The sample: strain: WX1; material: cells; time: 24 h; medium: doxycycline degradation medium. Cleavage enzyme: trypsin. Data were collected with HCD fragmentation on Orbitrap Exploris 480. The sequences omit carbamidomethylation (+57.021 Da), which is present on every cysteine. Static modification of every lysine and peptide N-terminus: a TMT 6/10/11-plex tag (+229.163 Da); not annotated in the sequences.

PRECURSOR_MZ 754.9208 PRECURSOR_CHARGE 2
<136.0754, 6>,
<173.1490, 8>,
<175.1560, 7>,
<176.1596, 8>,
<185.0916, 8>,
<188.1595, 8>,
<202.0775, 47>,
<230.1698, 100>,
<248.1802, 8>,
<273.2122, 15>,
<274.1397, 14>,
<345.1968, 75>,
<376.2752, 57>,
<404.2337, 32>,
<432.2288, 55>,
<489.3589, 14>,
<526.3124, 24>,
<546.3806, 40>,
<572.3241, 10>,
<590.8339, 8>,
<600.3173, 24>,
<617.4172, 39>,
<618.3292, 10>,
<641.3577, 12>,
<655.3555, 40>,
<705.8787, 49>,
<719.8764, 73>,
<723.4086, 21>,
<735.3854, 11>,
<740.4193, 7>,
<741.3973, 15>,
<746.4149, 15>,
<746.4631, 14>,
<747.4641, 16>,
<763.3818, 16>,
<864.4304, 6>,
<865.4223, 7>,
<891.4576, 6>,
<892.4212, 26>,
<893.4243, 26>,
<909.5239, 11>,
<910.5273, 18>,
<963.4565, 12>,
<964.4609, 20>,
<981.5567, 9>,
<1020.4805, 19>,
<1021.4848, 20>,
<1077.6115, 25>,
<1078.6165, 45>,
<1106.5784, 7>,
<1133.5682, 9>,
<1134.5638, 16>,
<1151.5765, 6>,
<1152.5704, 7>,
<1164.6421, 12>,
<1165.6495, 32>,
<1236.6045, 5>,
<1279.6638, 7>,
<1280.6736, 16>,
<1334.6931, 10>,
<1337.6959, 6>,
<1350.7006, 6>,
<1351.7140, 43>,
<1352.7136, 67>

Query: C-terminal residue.
Lysine, symbol K.

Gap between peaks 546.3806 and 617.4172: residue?
The two peaks differ by 71.0366; this matches alanine (A), residue mass 71.0371.

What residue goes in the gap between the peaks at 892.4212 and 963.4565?
The gap comes to 71.0353. The residue that fits is alanine (A), residue mass 71.0371.

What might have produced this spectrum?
{"DSPAYEAGLK": "confident"}

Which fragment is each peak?
Imm-Y (136.08); whole tag (230.17); b1 (345.20); y1 (376.28); a2 (404.23); b2 (432.23); y2 (489.36); y3 (546.38); a4 (572.32); b4 (600.32); y4 (617.42); a5 (735.39); y5 (746.46); b5 (763.38); a6 (864.43); b6 (892.42); b6 13C (893.42); y6 (909.52); b7 (963.46); b8 (1020.48); b8 13C (1021.48); y8 (1077.61); b9 (1133.57); y9 (1164.64)